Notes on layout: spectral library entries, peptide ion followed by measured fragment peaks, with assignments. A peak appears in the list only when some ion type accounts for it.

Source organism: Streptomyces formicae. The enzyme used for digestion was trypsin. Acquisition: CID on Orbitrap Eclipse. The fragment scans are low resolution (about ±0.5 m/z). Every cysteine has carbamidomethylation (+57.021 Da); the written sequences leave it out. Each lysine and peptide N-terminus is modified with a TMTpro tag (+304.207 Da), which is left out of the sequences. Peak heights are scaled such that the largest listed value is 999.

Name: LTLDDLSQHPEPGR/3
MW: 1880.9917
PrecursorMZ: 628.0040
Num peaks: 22
329.21 215 y3
454.30 45 y8^2
458.20 38 y4
511.25 184 y9^2
555.25 999 y5
556.25 287 y5+i
567.91 761 y10^2
664.40 223 b9^2
692.35 121 y6
693.37 60 y6+i
747.47 120 b4
748.35 62 b4+i
777.89 203 b11^2
862.60 423 b5
863.53 221 b5+i
907.41 58 y8
975.51 86 b6
976.64 51 b6+i
1062.68 59 b7
1172.68 40 b8-18
1190.67 181 b8
1191.63 145 b8+i
Confidence: confident

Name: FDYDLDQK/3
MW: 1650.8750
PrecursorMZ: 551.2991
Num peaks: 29
290.17 258 y2^2
347.73 326 y3^2
404.27 137 y4^2
423.18 98 b4^2
451.34 999 y1
479.70 472 b5^2
528.21 89 b6-18^2
537.28 303 b6^2
539.37 461 a2
545.42 100 precursor-18^3
562.39 95 y2-17
567.33 106 b2
568.31 26 b2+i
579.39 317 y2
580.38 60 y2+i
601.28 115 b7^2 or y7^2
676.35 106 y3-18
677.39 126 y3-17
678.33 15 y3-17+i
694.41 226 y3
695.48 39 y3+i
730.34 153 b3
731.35 28 b3+i
845.43 715 b4
846.42 222 b4+i
958.50 456 b5
959.44 138 b5+i
1073.51 167 b6
1074.55 72 b6+i
Confidence: confident

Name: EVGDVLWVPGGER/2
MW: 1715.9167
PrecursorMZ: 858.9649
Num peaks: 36
406.29 73 a1
434.30 307 b1
498.25 161 y5-17
505.33 42 a2
515.26 705 y5
516.25 75 y5+i
533.34 162 b2
590.41 47 b3
597.25 26 y6-17
614.34 271 y6
615.46 24 y6+i
705.38 870 b4
706.31 54 b4+i
776.42 24 a5
800.46 228 y7
804.48 268 b5
805.29 36 b5+i
849.97 121 precursor-18^2
913.55 192 y8
914.56 21 y8+i
917.58 358 b6
918.52 48 b6+i
1012.62 999 y9
1013.63 115 y9+i
1075.62 91 a7
1085.53 29 b7-18
1103.65 524 b7
1104.63 29 b7+i
1127.63 86 y10
1184.62 442 y11
1185.66 53 y11+i
1202.70 991 b8
1283.70 587 y12
1284.61 113 y12+i
1542.83 101 b12
1543.78 44 b12+i
Confidence: confident

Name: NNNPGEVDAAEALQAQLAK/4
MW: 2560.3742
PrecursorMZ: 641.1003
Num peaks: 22
451.31 873 y1
452.32 162 y1+i
465.77 336 b6^2
515.27 275 b2-18 or b7^2
522.42 999 y2
523.34 224 y2+i
538.37 152 y7^2
608.28 342 b9^2
635.48 137 y3
647.40 246 b3
648.37 67 b3+i
673.83 121 y10^2
708.34 107 b11^2
743.85 290 b12^2
744.49 235 b4
763.50 82 y4
766.96 118 y12^2
800.40 189 b13^2
834.52 39 y5
899.97 121 b15^2
930.48 141 b6
964.47 123 b16^2
Confidence: confident